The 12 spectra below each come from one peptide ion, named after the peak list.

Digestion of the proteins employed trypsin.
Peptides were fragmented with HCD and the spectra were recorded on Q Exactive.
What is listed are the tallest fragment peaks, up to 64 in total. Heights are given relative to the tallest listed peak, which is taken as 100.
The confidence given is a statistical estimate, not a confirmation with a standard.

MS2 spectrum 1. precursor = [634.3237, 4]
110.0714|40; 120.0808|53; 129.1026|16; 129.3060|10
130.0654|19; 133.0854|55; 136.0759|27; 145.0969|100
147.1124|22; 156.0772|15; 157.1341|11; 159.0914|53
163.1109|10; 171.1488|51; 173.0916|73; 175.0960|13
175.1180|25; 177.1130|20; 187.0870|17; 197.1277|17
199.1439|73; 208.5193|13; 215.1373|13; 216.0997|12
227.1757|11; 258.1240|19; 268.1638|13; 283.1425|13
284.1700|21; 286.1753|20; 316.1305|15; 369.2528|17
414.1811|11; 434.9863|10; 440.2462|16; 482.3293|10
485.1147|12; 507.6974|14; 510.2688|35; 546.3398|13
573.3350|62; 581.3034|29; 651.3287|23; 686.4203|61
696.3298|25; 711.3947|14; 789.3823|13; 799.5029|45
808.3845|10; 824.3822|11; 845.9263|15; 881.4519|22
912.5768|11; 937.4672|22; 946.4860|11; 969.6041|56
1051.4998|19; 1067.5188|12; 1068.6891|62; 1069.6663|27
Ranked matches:
1) TALTAWEALFEHLNIQDAPEHK (confidence 99%)
Peaks accounted for:
145.0969,a2
173.0916,b2
159.0914,immonium W
120.0808,immonium F
110.0714,immonium H
510.2688,y4
581.3034,y5
696.3298,y6
651.3287,y11++
147.1124,y1
881.4519,y15++
937.4672,y8
284.1700,y2
286.1753,b3
1051.4998,y9
258.1240,int(AW)
197.1277,int(LT-H2O)
440.2462,b5-H2O
129.1026,y1-H2O
316.1305,int(WE)
845.9263,y14++
215.1373,int(LT)
268.1638,b3-H2O
789.3823,y13++
824.3822,y7

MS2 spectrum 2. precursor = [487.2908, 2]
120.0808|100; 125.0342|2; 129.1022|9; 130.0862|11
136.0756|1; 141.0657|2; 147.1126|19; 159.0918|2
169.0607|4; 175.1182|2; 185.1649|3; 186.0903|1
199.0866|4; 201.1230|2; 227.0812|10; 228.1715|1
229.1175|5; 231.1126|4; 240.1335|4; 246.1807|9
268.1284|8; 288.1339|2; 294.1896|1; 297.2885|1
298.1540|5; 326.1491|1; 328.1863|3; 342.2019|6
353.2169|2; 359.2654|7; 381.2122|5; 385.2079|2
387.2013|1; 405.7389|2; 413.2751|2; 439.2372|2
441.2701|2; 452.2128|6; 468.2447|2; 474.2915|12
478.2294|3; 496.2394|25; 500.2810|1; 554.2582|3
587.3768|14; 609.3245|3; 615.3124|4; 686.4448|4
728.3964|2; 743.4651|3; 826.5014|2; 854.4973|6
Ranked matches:
1) FT[Dehydrated]GVIDLVK (confidence 90%)
Peaks accounted for:
120.0808,immonium F
147.1126,y1
587.3768,y5
474.2915,y4
130.0862,y1-NH3
246.1807,y2
129.1022,y1-H2O
359.2654,y3
342.2019,int(IDL)
229.1175,int(ID)
615.3124,b6
240.1335,int(T[Dehydrated]GV)
231.1126,b2
686.4448,y6
328.1863,int(VID)
743.4651,y7
353.2169,int(T[Dehydrated]GVI)
288.1339,b3
826.5014,y8
441.2701,int(VIDL)
728.3964,b7
141.0657,int(T[Dehydrated]G)
385.2079,int(GVID)
201.1230,int(ID-CO)
387.2013,b4
500.2810,b5
228.1715,y2-H2O
294.1896,y5++

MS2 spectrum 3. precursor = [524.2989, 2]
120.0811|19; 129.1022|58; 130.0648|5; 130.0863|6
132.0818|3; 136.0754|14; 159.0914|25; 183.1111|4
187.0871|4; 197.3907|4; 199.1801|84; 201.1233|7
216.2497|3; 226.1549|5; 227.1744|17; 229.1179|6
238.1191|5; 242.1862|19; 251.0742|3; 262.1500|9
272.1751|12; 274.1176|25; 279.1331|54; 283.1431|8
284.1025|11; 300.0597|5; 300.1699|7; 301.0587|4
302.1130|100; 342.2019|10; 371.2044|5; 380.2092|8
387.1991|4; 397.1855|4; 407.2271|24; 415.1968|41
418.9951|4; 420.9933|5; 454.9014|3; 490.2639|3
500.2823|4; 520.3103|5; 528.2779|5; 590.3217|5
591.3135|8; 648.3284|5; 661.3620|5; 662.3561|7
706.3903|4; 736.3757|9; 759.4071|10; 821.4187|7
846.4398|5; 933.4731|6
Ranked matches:
1) ILDWIKPY (confidence 98%)
Peaks accounted for:
199.1801,a2
279.1331,y2
415.1968,int(LDW)
159.0914,immonium W
407.2271,y3
227.1744,b2
136.0754,immonium Y
342.2019,b3
821.4187,y6
520.3103,y4
528.2779,b4
500.2823,a4
706.3903,y5

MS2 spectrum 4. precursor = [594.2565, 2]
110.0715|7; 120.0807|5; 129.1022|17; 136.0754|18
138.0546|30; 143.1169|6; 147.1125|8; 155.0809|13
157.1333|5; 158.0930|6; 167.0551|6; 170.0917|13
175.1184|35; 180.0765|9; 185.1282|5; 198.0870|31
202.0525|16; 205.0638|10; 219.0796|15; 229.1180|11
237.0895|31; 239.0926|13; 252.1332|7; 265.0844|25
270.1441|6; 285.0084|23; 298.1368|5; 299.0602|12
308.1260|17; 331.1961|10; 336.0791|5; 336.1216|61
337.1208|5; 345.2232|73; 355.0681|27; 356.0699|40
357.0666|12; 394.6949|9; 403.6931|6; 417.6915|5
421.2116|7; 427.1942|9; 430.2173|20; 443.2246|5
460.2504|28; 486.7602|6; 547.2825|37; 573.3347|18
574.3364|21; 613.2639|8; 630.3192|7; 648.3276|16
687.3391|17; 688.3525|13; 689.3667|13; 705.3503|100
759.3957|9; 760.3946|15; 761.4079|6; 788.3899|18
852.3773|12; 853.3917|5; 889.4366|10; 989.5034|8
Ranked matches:
1) C[Trioxidation]IAM[Oxidation]GTSDGLR (confidence 85%)
2) something unlisted (confidence 15%)
Peaks accounted for:
705.3503,y7
345.2232,y3
336.1216,b3
547.2825,y5
175.1184,y1
237.0895,a2
460.2504,y4
265.0844,b2
788.3899,y8-CH4SO
308.1260,a3
687.3391,y7-H2O
648.3276,y6
219.0796,int(AM[Oxidation])
852.3773,y8
205.0638,int(M[Oxidation]G)
630.3192,y6-H2O
158.0930,y1-NH3
185.1282,int(IA)
417.6915,y8-H2O++
157.1333,int(IA-CO)
443.2246,y4-NH3

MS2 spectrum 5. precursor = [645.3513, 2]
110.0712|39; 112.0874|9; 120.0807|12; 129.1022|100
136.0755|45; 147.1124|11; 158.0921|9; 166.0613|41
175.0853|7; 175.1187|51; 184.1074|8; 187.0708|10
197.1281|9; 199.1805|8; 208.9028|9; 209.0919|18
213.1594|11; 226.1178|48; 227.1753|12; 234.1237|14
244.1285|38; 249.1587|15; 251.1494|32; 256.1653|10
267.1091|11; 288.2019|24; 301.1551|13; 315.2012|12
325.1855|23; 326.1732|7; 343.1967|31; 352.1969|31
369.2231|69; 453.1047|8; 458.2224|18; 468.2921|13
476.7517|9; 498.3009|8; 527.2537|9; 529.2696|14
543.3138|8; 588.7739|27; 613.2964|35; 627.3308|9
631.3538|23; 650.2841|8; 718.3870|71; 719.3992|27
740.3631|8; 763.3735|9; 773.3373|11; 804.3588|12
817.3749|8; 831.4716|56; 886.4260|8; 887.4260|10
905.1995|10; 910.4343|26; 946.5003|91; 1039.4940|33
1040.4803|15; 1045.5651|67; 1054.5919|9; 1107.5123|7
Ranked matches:
1) DKVDLSYVPPR isolated at M+1 (confidence 99%)
Peaks accounted for:
946.5003,y8
718.3870,y6
369.2231,y3
1045.5651,y9
831.4716,y7
175.1187,y1
226.1178,b2-H2O
136.0755,immonium Y
244.1285,b2
352.1969,y3-NH3
343.1967,b3
631.3538,y5
325.1855,b3-H2O
458.2224,b4
468.2921,y4
315.2012,a3
197.1281,int(VP)
112.0874,immonium R-NH3
158.0921,y1-NH3
326.1732,b3-NH3

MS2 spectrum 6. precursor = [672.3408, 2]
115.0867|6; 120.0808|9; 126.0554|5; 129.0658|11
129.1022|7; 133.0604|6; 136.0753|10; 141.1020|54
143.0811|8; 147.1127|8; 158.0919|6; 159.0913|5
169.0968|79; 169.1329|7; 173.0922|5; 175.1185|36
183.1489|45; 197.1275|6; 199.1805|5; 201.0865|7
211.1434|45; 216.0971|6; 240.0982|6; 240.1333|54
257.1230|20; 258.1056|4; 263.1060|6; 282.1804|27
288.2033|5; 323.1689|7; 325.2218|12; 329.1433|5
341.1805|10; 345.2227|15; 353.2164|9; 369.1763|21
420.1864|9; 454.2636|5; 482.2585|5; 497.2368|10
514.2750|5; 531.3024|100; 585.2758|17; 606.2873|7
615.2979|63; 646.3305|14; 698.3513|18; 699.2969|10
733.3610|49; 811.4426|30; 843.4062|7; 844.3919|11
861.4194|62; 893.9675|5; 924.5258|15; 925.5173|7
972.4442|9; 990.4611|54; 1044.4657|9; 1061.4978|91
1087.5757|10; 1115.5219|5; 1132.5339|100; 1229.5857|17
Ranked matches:
1) LPAAEQSDWGLR isolated at M+1 (confidence 99%)
Peaks accounted for:
531.3024,y4
1132.5339,y10
1061.4978,y9
169.0968,int(PA)
615.2979,y11++
861.4194,y7
141.1020,int(PA-CO)
240.1333,int(PAA)
990.4611,y8
733.3610,y6
211.1434,b2
183.1489,a2
175.1185,y1
282.1804,b3
369.1763,int(PAAE)
1229.5857,y11
345.2227,y3
646.3305,y5
325.2218,a4
844.3919,y7-NH3
497.2368,int(PAAEQ)
972.4442,y8-H2O
353.2164,b4
1044.4657,y9-NH3
143.0811,int(AA)
201.0865,int(AE)
606.2873,y11-H2O++
843.4062,y7-H2O
240.0982,int(EQ-H2O)
216.0971,int(QS)
115.0867,int(AA-CO)
158.0919,y1-NH3
482.2585,b5
514.2750,y4-NH3
454.2636,a5
173.0922,int(AE-CO)
288.2033,y2
329.1433,int(AEQ)
159.0913,immonium W
258.1056,int(EQ)

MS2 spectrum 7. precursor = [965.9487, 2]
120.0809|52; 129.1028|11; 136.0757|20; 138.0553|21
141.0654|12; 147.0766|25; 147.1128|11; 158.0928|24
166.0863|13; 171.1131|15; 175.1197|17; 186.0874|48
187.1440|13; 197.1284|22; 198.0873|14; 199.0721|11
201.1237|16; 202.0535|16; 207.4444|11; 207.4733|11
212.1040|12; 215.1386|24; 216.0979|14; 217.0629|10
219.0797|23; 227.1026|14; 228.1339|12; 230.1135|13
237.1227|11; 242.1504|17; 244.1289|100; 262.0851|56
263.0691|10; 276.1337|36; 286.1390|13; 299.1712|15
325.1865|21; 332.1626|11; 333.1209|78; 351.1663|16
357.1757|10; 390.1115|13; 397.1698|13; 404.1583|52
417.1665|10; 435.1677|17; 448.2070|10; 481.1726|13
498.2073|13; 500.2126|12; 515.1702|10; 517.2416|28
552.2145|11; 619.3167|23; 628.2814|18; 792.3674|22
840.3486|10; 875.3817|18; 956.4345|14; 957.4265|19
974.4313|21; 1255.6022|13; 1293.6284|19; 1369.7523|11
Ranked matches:
1) LTQSNSEDVFQLAM[Oxidation]NAF (confidence 90%)
Peaks accounted for:
333.1209,int(AM[Oxidation]N)
120.0809,immonium F
404.1583,int(AM[Oxidation]NA)
215.1386,b2
197.1284,b2-H2O
974.4313,b9
325.1865,b3-H2O
957.4265,precursor-NH3++
875.3817,b8
351.1663,y3
956.4345,b9-H2O
481.1726,y4-NH3
187.1440,a2
166.0863,y1
498.2073,y4
332.1626,int(LAM[Oxidation])
237.1227,y2
552.2145,y5-NH3

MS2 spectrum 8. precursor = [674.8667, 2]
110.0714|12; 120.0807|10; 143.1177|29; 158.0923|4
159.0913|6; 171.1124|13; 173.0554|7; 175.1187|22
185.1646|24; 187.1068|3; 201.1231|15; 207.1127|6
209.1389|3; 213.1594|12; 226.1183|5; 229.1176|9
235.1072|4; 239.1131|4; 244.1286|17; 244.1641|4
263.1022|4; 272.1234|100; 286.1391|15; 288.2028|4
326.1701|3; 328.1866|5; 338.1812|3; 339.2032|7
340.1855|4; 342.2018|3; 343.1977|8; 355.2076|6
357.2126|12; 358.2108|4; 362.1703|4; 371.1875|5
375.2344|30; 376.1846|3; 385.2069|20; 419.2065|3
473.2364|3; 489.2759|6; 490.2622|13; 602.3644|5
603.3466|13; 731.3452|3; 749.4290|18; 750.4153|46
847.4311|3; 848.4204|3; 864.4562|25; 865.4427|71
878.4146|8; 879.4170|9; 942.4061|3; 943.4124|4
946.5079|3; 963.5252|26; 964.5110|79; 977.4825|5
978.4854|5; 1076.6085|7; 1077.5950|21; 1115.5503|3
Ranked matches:
1) GDVIVDFIN[Deamidated]SLR (confidence 90%)
Peaks accounted for:
272.1234,b3
964.5110,y8
865.4427,y7
750.4153,y6
375.2344,y3
185.1646,int(VI-CO)
175.1187,y1
1077.5950,y9
385.2069,b4
244.1286,a3
201.1231,int(SL)
603.3466,y5
490.2622,y4
213.1594,int(VI)
357.2126,a4
120.0807,immonium F
229.1176,int(IN[Deamidated])
173.0554,b2
328.1866,int(DVI)
263.1022,int(DF)
362.1703,int(VDF)
235.1072,int(DF-CO)
358.2108,y3-NH3
288.2028,y2
158.0923,y1-NH3
848.4204,y7-NH3
473.2364,y4-NH3
376.1846,int(DFI)
946.5079,y8-H2O
847.4311,y7-H2O

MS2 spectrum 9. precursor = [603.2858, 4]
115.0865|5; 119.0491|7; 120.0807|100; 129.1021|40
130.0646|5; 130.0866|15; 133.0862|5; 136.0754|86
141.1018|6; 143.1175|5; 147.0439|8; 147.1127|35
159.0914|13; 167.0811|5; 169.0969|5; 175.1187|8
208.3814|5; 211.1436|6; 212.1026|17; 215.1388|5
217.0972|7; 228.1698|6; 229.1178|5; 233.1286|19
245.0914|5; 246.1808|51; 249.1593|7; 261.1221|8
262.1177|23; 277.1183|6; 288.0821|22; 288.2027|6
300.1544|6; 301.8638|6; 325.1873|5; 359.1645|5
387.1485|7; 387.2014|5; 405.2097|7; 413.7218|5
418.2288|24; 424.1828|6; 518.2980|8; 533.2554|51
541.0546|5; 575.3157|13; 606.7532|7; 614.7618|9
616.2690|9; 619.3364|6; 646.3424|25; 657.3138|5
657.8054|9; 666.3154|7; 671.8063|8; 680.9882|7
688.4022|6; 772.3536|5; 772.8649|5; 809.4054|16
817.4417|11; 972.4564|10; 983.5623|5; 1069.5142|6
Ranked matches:
1) KFELGLEFPNLPYYIDGDVK with an iron(III) ion in place of three protons (+52.911 Da) (unlocalised) (confidence 90%)
Peaks accounted for:
120.0807,immonium F
136.0754,immonium Y
533.2554,y5
246.1808,y2
129.1021,y1-H2O
147.1127,y1
646.3424,y6
418.2288,y4
288.0821,int(DGD)
233.1286,int(PY-CO)
212.1026,int(PN)
809.4054,y7
130.0866,y1-NH3
575.3157,b5
972.4564,y8
614.7618,b10++
261.1221,int(PY)
518.2980,b4
405.2097,b3
387.1485,int(DGDV)
688.4022,b6
1069.5142,y9
424.1828,int(PYY)
228.1698,y2-H2O
211.1436,int(LP)
300.1544,int(ELG)
277.1183,int(FE)
387.2014,b3-H2O
229.1178,int(ID)
325.1873,int(PNL)

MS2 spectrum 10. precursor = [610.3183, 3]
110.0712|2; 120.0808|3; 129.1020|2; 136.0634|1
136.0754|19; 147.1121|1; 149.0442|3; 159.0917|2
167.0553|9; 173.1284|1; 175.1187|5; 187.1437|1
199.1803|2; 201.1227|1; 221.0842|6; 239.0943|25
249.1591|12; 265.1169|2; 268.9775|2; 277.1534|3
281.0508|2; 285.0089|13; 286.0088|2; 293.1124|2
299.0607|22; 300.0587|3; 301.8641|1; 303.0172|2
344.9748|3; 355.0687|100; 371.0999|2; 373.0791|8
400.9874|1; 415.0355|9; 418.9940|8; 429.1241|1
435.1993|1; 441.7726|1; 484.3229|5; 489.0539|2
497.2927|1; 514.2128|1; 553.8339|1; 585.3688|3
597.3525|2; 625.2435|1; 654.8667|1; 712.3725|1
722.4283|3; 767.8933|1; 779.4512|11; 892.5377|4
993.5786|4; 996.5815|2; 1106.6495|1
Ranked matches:
1) IYEDN[Deamidated]SLTIGHTPLVR (confidence 98%)
Peaks accounted for:
136.0754,immonium Y
249.1591,a2
779.4512,y7
484.3229,y4
175.1187,y1
892.5377,y8
993.5786,y9
277.1534,b2
722.4283,y6
585.3688,y5
597.3525,y11++
110.0712,immonium H
1106.6495,y10
654.8667,y12++
553.8339,y10++
767.8933,y14-H2O++
497.2927,y9++
712.3725,y13++

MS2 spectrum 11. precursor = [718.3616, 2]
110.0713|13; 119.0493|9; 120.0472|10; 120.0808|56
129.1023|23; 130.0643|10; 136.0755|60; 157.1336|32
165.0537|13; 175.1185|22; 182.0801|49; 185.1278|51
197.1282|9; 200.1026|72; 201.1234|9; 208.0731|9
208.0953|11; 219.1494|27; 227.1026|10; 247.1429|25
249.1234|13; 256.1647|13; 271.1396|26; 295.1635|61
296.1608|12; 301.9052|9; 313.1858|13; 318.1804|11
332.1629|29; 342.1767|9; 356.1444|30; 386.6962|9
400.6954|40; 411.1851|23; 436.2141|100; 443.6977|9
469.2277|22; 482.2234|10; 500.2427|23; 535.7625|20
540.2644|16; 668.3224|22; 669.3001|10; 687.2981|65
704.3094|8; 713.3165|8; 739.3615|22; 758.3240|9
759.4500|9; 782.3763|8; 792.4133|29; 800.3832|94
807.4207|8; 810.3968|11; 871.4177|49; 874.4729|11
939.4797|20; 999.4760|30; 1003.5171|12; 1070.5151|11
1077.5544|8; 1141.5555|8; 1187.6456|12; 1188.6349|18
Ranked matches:
1) LAM[Oxidation]PEEIAQAALY (confidence 99%)
Peaks accounted for:
800.3832,b7
687.2981,b6
295.1635,y2
136.0755,immonium Y
185.1278,b2
871.4177,b8
182.0801,y1
157.1336,a2
356.1444,int(PEE)
999.4760,b9
332.1629,b3
271.1396,int(AQA)
668.3224,int(PEEIAQ)
469.2277,int(PEEI)
540.2644,int(PEEIA)
313.1858,int(IAQ)
256.1647,int(AAL)
1070.5151,b10
342.1767,int(AQAA)
1077.5544,b11-CH4SO
782.3763,b7-H2O
1141.5555,b11
807.4207,b8-CH4SO

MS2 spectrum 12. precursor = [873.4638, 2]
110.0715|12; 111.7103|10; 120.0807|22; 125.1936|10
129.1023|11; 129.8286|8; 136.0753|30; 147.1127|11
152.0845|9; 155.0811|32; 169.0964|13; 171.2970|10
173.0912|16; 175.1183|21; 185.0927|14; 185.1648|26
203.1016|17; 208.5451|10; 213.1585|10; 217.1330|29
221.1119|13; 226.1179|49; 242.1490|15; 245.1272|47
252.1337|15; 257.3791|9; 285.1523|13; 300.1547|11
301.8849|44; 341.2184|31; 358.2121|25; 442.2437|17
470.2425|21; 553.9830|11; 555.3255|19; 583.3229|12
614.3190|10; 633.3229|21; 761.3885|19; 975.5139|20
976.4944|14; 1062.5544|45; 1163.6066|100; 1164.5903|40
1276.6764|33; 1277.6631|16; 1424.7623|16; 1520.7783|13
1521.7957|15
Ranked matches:
1) PGAPFITSTLQQAASTR (confidence 99%)
Peaks accounted for:
1163.6066,y11
226.1179,b3
1062.5544,y10
1276.6764,y12
155.0811,b2
358.2121,int(PFI)
120.0807,immonium F
175.1183,y1
633.3229,y6
470.2425,b5
975.5139,y9
555.3255,a6
761.3885,y7
442.2437,a5
1520.7783,y14
583.3229,b6